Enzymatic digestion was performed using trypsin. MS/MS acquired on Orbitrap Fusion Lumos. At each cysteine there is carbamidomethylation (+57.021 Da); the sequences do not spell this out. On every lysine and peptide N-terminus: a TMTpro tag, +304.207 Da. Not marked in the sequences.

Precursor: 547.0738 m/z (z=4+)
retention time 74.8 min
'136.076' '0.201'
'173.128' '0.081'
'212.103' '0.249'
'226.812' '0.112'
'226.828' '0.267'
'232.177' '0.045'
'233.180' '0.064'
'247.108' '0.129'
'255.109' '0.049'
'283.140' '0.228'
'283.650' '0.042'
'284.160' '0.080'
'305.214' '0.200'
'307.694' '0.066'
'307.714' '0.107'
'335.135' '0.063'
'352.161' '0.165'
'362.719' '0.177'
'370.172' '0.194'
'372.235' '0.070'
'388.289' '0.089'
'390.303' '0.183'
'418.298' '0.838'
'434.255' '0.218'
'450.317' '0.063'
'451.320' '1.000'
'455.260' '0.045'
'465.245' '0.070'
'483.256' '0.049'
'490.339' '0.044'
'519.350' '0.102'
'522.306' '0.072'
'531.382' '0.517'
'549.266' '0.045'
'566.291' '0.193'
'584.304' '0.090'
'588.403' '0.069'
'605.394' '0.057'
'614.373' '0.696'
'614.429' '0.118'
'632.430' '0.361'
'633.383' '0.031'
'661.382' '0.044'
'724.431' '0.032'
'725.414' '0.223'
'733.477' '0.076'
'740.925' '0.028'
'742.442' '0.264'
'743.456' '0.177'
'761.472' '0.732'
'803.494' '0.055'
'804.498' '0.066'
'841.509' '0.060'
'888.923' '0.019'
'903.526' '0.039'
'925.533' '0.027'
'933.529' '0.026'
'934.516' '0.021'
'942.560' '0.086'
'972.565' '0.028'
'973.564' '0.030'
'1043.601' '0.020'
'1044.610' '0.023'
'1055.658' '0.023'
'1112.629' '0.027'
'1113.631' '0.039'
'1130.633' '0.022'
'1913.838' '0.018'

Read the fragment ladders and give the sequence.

At charge 4+, a precursor m/z of 547.0738 gives a neutral mass of 2184.266 Da.

y fragments, read from the C-terminus, starting with one water and one proton (19.018):
y1 451.320: +432.302 = K(+304.21)
y3 742.442: +291.122 = a gap consistent with Q + Y
y4 841.509: +99.067 = V
y5 942.560: +101.051 = T
From the final y ion to the full peptide (MH+): 1242.71 = a gap that this step does not resolve

Here is the b series, read from the N-terminus and starting from a proton (1.007):
b1 418.298: +417.291 = L/I with the terminal +304.21
b2 531.382: +113.084 = L/I
b3 632.430: +101.048 = T
b4 761.472: +129.042 = E
b6 972.565: +211.093 = a gap consistent with N + P
b7 1043.601: +71.036 = A
b8 1130.633: +87.032 = S

Joining the ladders at b 1130.633 and y 942.560: 113.09 = L/I

These singly charged ions give only part of the sequence: LLTE[211.093 Da]ASLTV[291.122 Da]K. L = Leu or Ile.

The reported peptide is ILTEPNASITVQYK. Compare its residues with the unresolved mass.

The gap of 211.093 is PN, calculated 211.096.
The gap of 291.122 is QY, calculated 291.122.
The whole peptide comes to 2184.265 Da, against 2184.266 measured.

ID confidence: 0.99
Peak assignments: immonium Y = 136.076, PN internal = 212.103, PNA internal = 283.140, intact tag = 305.214, y2²⁺ = 307.694, PNAS internal = 370.172, a1 = 390.303, b1 = 418.298, y1 = 451.320, PNASI internal = 483.256, b2 = 531.382, PNASIT internal = 584.304, b3 = 632.430, y3-H2O = 724.431, y3-NH3 = 725.414, a4 = 733.477, y3 = 742.442, b4-H2O = 743.456, b4 = 761.472, y4 = 841.509, y5-NH3 = 925.533, y5 = 942.560, b6 = 972.565, b6 iso1 = 973.564, b7 = 1043.601, b7 iso1 = 1044.610, b8-H2O = 1112.629, b8 = 1130.633